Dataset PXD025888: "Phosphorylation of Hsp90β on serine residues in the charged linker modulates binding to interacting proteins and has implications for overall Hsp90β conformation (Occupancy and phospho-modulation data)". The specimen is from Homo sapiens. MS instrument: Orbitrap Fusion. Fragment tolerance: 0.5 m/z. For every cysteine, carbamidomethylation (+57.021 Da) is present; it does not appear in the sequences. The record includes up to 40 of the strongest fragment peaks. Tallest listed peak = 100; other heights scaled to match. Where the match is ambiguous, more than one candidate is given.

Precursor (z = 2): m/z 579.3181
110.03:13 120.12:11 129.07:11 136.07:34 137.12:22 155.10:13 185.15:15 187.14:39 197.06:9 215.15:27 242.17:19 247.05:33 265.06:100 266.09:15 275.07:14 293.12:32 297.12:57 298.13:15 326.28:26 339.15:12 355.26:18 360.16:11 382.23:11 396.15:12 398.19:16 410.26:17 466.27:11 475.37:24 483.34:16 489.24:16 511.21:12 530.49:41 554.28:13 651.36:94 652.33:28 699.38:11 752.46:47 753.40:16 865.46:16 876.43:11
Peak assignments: {"a2": 265.06, "y6": 651.36, "y7": 752.46, "Y immonium": 136.07, "b2": 293.12, "y6 13C": 652.33, "y6++": 326.28, "y2": 242.17, "y3": 355.26, "b4-H2O": 489.24, "y7 13C": 753.40, "y4": 483.34, "y8": 865.46, "b2-H2O": 275.07, "y5": 554.28, "y1": 155.10, "y4-NH3": 466.27}
Proposed sequence: EYITPAQISK(+8.01) [almost certain]
Modifications: a heavy SILAC label on K10 | Precursor error: -0.3 ppm | Matched intensity: 54% | Bonds covered: 8 of 9 | From protein: E3 UFM1-protein ligase 1 (UFL1, O94874) | Organism: Homo sapiens | Measured neutral mass: 1156.622 Da | Residues whose order the peaks leave open: E1-Y2